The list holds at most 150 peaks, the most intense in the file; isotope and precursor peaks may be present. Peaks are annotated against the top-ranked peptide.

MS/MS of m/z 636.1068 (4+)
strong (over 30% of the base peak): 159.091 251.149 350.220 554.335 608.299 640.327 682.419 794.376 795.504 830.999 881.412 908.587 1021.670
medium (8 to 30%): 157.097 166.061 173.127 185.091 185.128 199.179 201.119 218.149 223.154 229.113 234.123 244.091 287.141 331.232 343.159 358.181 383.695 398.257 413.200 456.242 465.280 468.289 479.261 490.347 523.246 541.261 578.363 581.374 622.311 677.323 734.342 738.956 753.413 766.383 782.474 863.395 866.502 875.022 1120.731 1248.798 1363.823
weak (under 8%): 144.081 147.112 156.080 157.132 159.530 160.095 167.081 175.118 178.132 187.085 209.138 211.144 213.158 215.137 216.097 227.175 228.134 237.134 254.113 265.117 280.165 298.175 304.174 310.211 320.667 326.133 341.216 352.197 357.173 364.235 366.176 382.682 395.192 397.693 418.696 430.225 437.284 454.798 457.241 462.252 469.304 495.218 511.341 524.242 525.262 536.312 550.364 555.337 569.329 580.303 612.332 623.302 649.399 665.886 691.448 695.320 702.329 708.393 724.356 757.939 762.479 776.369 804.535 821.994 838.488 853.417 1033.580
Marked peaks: 147.112 is y_1, 218.149 is y_2, 331.232 is y_3, 468.289 is y_4, 581.374 is y_5, 682.419 is y_6, 795.504 is y_7, 398.257 is y_7++, 908.587 is y_8, 454.798 is y_8++, 1021.670 is y_9, 511.341 is y_9++, 1120.731 is y_10, 1248.798 is y_11, 1363.823 is y_12, 738.956 is y_13++, 782.474 is y_14++, 830.999 is y_15++, 554.335 is y_15+++, 251.149 is b_2, 350.220 is b_3, 479.261 is b_4, 608.299 is b_5, 794.376 is b_6, 397.693 is b_6++, 881.412 is b_7, 821.994 is y_15-H2O++, 776.369 is b_6-H2O, 863.395 is b_7-H2O, 524.242 is b_9-H2O++, 702.329 is b_12-H2O++, 223.154 is a_2, 580.303 is a_5, 766.383 is a_6, 853.417 is a_7, 157.097 is int SP-CO, 157.132 is int LA-CO, 167.081 is int SP-H2O, 185.091 is int SP, 185.128 is int LA, 199.179 is int LL-CO, 209.138 is int HV-CO, 213.158 is int VL, 215.137 is int IT, 216.097 is int DQ-CO, 227.175 is int LL, 228.134 is int QV, 237.134 is int HV, 244.091 is int DQ, 280.165 is int PSI-H2O, 298.175 is int PSI, 341.216 is int QVL, 343.159 is int DQV, 352.197 is int TLH, 357.173 is int IDQ, 364.235 is int LHL, 366.176 is int HVE, 413.200 is int PSID, 456.242 is int IDQV, 465.280 is int ITLH, 495.218 is int HVEE, 541.261 is int PSIDQ, 640.327 is int PSIDQV, 159.091 is immonium W, 160.095 is immonium W iso1, 457.241 is int IDQV iso1
Rank 1: LHVEEWSPSIDQVLLITLHLAK
Assignment confidence: 99%
Close rivals: none found
Formula: C118H189N29O33; Precursor error: -0.9 ppm; Intensity explained: 77%; Measured neutral mass: 2540.398 Da

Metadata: Organism of origin: Arabidopsis thaliana. PSB-D Arabidopsis cell suspension cultures expressing AtEH1-linker-TurboID; biotinylated proteins streptavidin-enriched and digested; LC-MS/MS on Q Exactive; Mascot search; enrichment scored against unrelated-bait TurboID datasets. Conditions of this sample: strain: PSB-D; material: cell suspension culture. Digestion: trypsin. Tandem mass spectra were obtained on Q Exactive.